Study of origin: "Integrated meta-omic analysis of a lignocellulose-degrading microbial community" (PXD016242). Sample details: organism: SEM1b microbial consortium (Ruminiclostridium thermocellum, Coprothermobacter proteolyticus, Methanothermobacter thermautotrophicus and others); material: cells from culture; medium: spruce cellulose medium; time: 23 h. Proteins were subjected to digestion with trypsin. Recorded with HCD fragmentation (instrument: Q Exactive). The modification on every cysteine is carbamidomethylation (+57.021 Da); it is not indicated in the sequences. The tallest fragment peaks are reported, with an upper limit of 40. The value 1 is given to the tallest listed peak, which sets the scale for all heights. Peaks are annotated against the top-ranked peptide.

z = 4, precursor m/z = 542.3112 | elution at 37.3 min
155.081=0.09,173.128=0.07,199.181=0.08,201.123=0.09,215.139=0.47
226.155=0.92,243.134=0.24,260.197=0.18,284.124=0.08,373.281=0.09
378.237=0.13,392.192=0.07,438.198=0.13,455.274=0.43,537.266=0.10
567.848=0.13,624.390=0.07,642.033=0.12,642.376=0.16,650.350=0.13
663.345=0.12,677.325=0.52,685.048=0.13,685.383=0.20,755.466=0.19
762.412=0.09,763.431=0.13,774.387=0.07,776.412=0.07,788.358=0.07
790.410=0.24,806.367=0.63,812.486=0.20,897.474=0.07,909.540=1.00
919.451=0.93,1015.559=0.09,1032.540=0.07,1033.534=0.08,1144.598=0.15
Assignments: nothing assigned
Sequence: none found
Neutral mass: 2165.216 Da